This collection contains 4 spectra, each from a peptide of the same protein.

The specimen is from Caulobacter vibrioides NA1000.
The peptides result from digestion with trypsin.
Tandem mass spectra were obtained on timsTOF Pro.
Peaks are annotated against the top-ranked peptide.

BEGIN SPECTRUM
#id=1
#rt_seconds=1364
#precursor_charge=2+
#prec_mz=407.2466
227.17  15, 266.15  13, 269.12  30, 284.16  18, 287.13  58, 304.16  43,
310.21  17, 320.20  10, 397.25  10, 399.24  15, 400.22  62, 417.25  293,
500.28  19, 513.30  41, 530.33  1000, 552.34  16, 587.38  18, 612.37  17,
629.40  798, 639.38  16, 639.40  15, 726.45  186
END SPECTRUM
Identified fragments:
304.16	y2
417.25	y3
530.33	y4
629.40	y5
726.45	y6
284.16	b3
397.25	b4
639.38	b6
287.13	y2-NH3
399.24	y3-H2O
400.22	y3-NH3
513.30	y4-NH3
612.37	y5-NH3
266.15	b3-H2O
227.17	int. IL
310.21	int. PVI
552.34	int. PVILE
Leading candidate: SPVILER [0.99]

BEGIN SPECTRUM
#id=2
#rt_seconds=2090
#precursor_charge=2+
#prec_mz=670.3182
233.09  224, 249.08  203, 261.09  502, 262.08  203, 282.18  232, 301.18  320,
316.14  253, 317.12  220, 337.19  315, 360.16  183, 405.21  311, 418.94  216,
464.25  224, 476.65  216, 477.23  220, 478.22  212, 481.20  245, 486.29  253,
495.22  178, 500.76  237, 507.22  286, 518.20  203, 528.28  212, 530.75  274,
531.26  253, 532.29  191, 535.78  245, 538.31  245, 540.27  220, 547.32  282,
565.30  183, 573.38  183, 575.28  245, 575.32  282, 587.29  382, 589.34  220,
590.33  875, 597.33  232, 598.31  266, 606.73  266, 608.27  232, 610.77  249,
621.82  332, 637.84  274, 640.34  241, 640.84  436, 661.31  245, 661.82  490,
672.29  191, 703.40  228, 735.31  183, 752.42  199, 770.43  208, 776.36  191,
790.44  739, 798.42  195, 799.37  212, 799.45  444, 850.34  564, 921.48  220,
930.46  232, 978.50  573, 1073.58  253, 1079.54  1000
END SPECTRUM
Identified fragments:
590.33	y5
703.40	y6
790.44	y7
921.48	y8
978.50	y9
1079.54	y10
540.27	y10^2+
261.09	b2
531.26	y10-H2O^2+
233.09	a2
661.31	p-H2O^2+
Leading candidate: METGMSLLNSTR [0.99]

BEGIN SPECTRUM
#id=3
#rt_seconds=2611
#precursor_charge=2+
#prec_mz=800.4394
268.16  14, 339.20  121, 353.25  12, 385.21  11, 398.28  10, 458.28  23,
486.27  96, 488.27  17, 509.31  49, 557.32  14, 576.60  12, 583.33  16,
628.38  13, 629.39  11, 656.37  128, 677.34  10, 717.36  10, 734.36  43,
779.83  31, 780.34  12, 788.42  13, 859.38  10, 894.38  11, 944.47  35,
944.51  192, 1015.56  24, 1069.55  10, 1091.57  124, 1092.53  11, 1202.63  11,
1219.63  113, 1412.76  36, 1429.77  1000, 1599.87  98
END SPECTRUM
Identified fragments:
677.34	y6
734.36	y7
944.51	y9
1091.57	y10
1219.63	y11
1429.77	y13
268.16	b3
509.31	b5
656.37	b6
628.38	a6
1599.87	p
339.20	int. PIQ
486.27	int. PIQF
Leading candidate: AVPIQFPIGSESNLK [0.99]

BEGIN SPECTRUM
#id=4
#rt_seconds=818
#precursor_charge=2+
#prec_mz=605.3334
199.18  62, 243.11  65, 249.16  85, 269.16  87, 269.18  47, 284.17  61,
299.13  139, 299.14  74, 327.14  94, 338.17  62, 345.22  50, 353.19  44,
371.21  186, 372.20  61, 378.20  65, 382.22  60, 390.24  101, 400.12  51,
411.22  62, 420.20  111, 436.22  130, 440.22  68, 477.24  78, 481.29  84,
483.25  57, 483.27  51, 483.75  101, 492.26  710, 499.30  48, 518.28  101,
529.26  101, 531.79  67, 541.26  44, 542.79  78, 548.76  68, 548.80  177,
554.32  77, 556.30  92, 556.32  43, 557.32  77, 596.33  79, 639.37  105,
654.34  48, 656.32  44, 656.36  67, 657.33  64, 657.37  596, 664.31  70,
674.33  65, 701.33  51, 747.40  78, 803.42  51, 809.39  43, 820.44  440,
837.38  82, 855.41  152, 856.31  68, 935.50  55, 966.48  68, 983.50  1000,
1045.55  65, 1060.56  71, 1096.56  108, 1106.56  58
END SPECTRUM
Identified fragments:
284.17	y2
371.21	y3
499.30	y4
556.32	y5
657.37	y6
820.44	y7
983.50	y8
492.26	y8^2+
1096.56	y9
548.80	y9^2+
390.24	b3
654.34	b5
353.19	y3-H2O
481.29	y4-H2O
639.37	y6-H2O
803.42	y7-NH3
966.48	y8-NH3
483.25	y8-H2O^2+
1045.55	b9-H2O
199.18	a2
596.33	p-H2O^2+
299.14	int. YY-CO
327.14	int. YY
440.22	int. LYY
Leading candidate: ILYYTGKSHK [0.99]

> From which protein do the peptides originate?
Elongation factor G (fusA, B8H414).

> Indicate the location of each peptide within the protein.
ILYYTGKSHK (30-39), AVPIQFPIGSESNLK (159-173), METGMSLLNSTR (335-346), SPVILER (395-401).

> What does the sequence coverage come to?
Residues covered: 44; residues in the protein: 692; coverage: 6%.